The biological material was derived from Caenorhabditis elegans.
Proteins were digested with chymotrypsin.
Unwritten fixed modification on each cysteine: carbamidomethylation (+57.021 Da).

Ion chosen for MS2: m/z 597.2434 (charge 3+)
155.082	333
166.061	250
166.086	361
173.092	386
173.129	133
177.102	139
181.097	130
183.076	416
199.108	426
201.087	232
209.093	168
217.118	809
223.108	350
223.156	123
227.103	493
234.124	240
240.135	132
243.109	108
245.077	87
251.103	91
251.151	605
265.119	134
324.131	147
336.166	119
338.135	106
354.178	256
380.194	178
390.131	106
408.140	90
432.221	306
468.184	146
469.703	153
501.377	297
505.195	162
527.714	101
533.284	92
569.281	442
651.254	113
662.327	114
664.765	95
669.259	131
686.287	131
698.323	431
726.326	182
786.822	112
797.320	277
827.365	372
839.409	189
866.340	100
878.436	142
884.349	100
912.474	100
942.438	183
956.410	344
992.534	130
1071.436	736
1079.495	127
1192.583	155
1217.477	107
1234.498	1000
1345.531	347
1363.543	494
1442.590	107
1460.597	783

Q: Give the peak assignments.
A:
ion	m/z
a2	173.09
b2-H2O	183.08
internal-EP-CO	199.11
b2	201.09
internal-EP-H2O	209.09
internal-EP	227.10
internal-DE	245.08
internal-EYD-H2O	390.13
internal-EYD	408.14
y3	432.22
y7-H2O++	469.70
internal-PEYD	505.20
y8-NH3++	527.71
y4	569.28
y5	698.32
y6	827.37
y7	956.41
y8	1071.44
y9-NH3	1217.48
y9	1234.50
y10-H2O	1345.53
y10	1363.54
y11-H2O	1442.59
y11	1460.60

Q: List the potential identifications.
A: EAEPEYDEEEHREQ
Confidence: 99%
Alternative assignments: nothing close

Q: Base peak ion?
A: The ion y9 gives the peak at m/z 1234.498; it corresponds to the last 9 residues (YDEEEHREQ), charge 1+.

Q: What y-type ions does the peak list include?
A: y3, y4, y5, y6, y7, y8, y9, y10 and y11.

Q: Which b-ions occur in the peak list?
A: b2.